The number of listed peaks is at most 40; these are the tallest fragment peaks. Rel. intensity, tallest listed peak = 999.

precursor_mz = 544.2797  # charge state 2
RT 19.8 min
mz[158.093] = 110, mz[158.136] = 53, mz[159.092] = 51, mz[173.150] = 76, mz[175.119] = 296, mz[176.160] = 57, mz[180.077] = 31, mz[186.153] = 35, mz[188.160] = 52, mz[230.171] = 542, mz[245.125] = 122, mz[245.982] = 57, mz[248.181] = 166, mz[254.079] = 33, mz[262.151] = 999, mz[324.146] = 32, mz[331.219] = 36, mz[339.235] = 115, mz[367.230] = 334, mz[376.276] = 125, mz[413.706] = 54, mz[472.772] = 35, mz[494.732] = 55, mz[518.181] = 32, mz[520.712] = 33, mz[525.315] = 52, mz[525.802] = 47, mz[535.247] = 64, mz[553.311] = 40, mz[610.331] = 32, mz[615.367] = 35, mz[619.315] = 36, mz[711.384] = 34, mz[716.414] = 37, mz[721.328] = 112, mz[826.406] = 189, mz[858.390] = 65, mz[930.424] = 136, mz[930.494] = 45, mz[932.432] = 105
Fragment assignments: 175.119 = y1 +R | 262.151 = y2 +S | 535.247 = y5 +GTD | 721.328 = y6 +W | 367.230 = b1 +(tmt)-H | 553.311 = b2 +W | 610.331 = b3 +G | 711.384 = b4 +T | 826.406 = b5 +D | 413.706 = b5²⁺ | 158.093 = y1-NH3 | 245.125 = y2-NH3 | 339.235 = a1 | 525.315 = a2 | 159.092 = imm(W) | 230.171 = whole tag
Best candidate: (tmt)-HWGTDSR [0.99]
Molecular formula: C44[13C]4H71N14[15N]O14; Calculated monoisotopic mass: 1086.5409 Da; Error: +3.6 ppm; Bond coverage: 6 of 6; Neutral mass: 1086.545 Da; Termini: one end was not made by the enzyme; Order not fixed by the main ion series: none

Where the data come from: Species sampled: Mus musculus. Recorded for this sample: material: spinal cord, Triton X-100 insoluble fraction; extract: 0.5% Triton X-100 insoluble fraction. The proteins were cleaved with trypsin. Analysis was carried out on Orbitrap Fusion Lumos.